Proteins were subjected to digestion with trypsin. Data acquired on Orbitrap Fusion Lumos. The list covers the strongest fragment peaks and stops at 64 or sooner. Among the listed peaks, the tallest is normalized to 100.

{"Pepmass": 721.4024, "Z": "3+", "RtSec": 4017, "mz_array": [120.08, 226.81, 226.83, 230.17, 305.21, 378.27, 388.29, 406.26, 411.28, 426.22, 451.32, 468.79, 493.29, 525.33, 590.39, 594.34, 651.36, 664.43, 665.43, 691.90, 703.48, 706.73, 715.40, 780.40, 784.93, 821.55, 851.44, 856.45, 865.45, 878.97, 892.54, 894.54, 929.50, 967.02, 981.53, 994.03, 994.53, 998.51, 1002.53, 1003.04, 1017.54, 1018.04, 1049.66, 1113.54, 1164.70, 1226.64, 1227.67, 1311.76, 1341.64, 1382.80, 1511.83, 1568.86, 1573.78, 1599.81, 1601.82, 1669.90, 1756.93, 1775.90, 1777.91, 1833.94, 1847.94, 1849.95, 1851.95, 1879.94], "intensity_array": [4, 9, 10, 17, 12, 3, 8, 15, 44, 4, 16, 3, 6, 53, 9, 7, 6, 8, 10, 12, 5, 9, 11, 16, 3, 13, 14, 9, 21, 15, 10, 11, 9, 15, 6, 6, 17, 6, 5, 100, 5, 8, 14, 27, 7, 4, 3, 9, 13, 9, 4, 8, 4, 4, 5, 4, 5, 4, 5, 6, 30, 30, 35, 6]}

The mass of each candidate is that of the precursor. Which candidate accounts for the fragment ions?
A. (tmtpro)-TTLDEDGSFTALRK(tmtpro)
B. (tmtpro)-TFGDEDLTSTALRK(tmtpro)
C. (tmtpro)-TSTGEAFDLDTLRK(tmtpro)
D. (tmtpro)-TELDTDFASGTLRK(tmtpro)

C
Number of matched b and y ions: 5 for A, 5 for B, 26 for C and 8 for D.

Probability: 99%
Explained peaks: y6++ at 525.33 | y4++ at 411.28 | b8 at 1113.54 | y1 at 451.32 | b5 at 780.40 | y13++ at 878.97 | b1 at 406.26 | y6 at 1049.66 | b6 at 851.44 | y4 at 821.55 | b10 at 1341.64 | tag ion at 305.21 | y9++ at 691.90 | prec-H2O+++ at 715.40 | y8 at 1311.76 | y9 at 1382.80 | b13++ at 856.45 | y2-NH3 at 590.39 | y11 at 1568.86 | b3 at 594.34 | y7 at 1164.70 | b4 at 651.36 | b7 at 998.51 | b2 at 493.29 | y13 at 1756.93 | y3-NH3 at 703.48 | y12 at 1669.90 | immonium F at 120.08 | y10 at 1511.83 | y5++ at 468.79 | a1 at 378.27 | y11++ at 784.93